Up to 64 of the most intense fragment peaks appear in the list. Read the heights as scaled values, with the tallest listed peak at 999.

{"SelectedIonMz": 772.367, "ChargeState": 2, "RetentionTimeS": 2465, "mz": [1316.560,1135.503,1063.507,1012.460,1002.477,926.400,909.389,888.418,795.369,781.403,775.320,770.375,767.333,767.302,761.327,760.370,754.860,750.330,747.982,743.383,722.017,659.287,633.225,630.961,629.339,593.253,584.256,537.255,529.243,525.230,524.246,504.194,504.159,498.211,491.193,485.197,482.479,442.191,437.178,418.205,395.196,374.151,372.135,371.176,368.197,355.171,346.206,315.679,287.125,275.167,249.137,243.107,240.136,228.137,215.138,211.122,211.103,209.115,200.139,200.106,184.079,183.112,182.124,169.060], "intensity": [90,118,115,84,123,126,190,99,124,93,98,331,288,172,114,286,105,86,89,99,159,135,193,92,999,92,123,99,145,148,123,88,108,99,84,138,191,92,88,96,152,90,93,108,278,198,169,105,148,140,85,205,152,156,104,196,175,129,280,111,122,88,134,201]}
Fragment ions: {"a2": 200.14, "b2-17": 211.10, "b2": 228.14, "y2": 275.17, "y3": 346.21, "b4-18": 395.20, "b5-18": 524.25, "b5-17": 525.23, "y5": 629.34, "y6": 760.37, "b7-17": 767.33, "y7": 888.42, "y8": 1002.48, "b9": 1012.46}
ID: QVGQENQMPWAQK
Confidence: 99%
Mods: none
Chemical formula: C66H102N20O21S
Calculated mass: 1542.7249 Da
Bond coverage: 8 of 12
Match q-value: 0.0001
Protein: Maleylacetoacetate isomerase (Gstz1, P57113)
Position in protein: 121-133
Organism: Rattus norvegicus

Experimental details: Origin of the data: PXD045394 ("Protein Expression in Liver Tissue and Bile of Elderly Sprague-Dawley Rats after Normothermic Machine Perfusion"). The material is from Rattus norvegicus. Recorded for this sample: strain: Sprague-Dawley; material: liver tissue. The digest was prepared with trypsin. Instrument for these spectra: impact II.